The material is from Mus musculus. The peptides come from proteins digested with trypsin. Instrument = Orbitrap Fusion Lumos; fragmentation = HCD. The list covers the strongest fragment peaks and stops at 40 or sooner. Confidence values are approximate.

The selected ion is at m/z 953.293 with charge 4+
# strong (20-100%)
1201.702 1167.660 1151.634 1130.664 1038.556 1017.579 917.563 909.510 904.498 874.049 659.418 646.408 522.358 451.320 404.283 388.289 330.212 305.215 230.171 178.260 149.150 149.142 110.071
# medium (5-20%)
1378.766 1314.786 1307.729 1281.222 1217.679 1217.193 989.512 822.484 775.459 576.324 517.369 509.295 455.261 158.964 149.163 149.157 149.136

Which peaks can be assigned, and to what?
110.071 (Imm-H) | 305.215 (cleaved tag) | 330.212 (y3++) | 404.283 (b1) | 451.320 (y1) | 455.261 (y5++) | 517.369 (b2) | 522.358 (y2) | 576.324 (y7++) | 646.408 (b3) | 659.418 (y3) | 775.459 (b4) | 822.484 (y4) | 874.049 (b10++) | 904.498 (b5) | 909.510 (y5) | 917.563 (b11++) | 1017.579 (b6) | 1038.556 (y6) | 1130.664 (b7) | 1151.634 (y7) | 1201.702 (b8) | 1307.729 (y9) | 1314.786 (b9) | 1378.766 (y10)

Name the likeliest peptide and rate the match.
[TMTpro]-VLEEELLALK[TMTpro]SPSAEDVAGVLESYHAK[TMTpro]
Chance of being right: 0.99
Next best: n/a

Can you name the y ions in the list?
y1, y2, y3, y4, y5, y6, y7, y9 and y10.